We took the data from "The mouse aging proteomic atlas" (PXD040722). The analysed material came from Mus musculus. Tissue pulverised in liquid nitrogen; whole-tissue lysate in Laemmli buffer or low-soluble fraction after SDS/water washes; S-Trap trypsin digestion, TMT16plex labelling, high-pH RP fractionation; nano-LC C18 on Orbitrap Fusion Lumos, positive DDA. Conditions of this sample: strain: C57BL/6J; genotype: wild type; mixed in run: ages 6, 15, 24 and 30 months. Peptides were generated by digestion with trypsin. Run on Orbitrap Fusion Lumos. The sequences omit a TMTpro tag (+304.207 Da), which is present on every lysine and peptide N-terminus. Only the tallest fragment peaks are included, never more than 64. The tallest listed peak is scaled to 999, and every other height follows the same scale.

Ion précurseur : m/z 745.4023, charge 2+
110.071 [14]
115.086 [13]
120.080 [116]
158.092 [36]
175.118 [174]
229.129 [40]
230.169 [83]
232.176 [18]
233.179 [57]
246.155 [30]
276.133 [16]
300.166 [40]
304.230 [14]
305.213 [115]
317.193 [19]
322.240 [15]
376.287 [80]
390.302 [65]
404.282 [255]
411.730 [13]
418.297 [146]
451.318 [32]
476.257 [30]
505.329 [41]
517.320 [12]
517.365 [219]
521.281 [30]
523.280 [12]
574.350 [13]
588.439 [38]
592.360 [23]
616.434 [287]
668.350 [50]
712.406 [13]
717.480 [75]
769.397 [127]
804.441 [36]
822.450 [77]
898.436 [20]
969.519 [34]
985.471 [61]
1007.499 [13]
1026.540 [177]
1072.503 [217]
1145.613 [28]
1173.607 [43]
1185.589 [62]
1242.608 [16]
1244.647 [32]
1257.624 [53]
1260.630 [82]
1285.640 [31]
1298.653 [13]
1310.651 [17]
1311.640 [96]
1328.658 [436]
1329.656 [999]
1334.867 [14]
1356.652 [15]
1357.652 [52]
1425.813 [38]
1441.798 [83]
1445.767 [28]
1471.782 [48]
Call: LSSETFGFAAR, 0.99
Theoretical neutral mass: 1488.7897 Da
Precursor mass error: +0.2 ppm
Share of listed intensity explained: 35%
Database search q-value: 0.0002
From protein: von Willebrand factor (Vwf, Q8CIZ8)
Location: 129-139
Observed mass: 1488.790 Da
Fragment matches: y10 (1072.503); b7 (1026.540); y1 (175.118); b1 (418.297); y7 (769.397); immonium F (120.080); cleaved tag (305.213); b5 (822.450); a1 (390.302); y9 (985.471); y6 (668.350); b8 (1173.607); b2 (505.329); y3-NH3 (300.166); y2-NH3 (229.129); y1-NH3 (158.092); b5-H2O (804.441); b6 (969.519); b9 (1244.647); y5 (521.281); y2 (246.155); a8 (1145.613); b3 (592.360); y8 (898.436); y3 (317.193); int. GFA (276.133); b3-H2O (574.350)